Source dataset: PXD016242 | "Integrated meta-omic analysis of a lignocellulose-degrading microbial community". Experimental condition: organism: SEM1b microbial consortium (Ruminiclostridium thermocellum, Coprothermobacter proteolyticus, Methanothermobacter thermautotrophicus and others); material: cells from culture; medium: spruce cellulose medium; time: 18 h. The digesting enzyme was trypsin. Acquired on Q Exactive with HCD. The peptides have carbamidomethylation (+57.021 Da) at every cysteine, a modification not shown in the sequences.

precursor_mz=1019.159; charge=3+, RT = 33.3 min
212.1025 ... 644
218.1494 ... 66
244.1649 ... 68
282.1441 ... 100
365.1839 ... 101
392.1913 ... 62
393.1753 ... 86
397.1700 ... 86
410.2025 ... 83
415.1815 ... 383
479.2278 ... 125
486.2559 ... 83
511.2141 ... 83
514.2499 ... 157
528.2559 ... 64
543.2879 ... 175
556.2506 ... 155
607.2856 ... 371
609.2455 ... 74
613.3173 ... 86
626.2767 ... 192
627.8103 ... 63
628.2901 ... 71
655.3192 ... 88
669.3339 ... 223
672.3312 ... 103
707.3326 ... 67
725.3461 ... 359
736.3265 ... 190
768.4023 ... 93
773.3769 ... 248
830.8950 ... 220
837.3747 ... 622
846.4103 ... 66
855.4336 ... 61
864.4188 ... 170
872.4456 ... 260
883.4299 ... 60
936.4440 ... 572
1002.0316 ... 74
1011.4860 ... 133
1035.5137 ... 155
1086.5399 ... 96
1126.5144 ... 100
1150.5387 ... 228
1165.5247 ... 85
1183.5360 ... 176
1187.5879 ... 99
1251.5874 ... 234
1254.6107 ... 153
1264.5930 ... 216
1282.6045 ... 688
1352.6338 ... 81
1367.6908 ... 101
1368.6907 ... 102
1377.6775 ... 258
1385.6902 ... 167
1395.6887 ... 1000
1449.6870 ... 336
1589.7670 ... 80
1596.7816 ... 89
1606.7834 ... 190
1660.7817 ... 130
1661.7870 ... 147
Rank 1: ENGVEVVHFDGVIPNPTTDVVTEGANM(ox)AK
Chance of being right: 99%
Modified residues: oxidation on M27
Molecular formula: C131H207N35O47S
Intensity explained: 87%
Source protein: Iron-containing alcohol dehydrogenase (Cthe_0394, A3DCF3)
Protein positions: 57-85
Organism: Acetivibrio thermocellus
Measured neutral mass: 3054.455 Da
Order not fixed by the main ion series: E1-V6, V7-H8, P14-N15, G24-A25, A28-K29
Identified fragments:
internal PN: 212.10
y2: 218.15
y3: 365.18
internal PNPT: 410.20
internal PTTD: 415.18
y4: 479.23
b5-18: 511.21
internal PTTDV: 514.25
y6-64: 543.29
y6: 607.29
internal PTTDVV: 613.32
internal PNPTTD: 626.28
b6: 628.29
y7-64: 672.33
y14^2: 725.35
y7: 736.33
y8-64: 773.38
y16^2: 830.90
y8: 837.37
b8-18: 846.41
b8: 864.42
y9-64: 872.45
y9: 936.44
b9: 1011.49
y10: 1035.51
y11-64: 1086.54
b10: 1126.51
y11: 1150.54
b11-18: 1165.52
b11: 1183.54
y12-64: 1187.59
y12: 1251.59
a12: 1254.61
b12-18: 1264.59
b12: 1282.60
y13: 1352.63
a13: 1367.69
a13 M+1: 1368.69
b13-18: 1377.68
y14-64: 1385.69
b13: 1395.69
y14: 1449.69
b15-17: 1589.77
y16-64: 1596.78
b15: 1606.78
y16: 1660.78
y16 M+1: 1661.79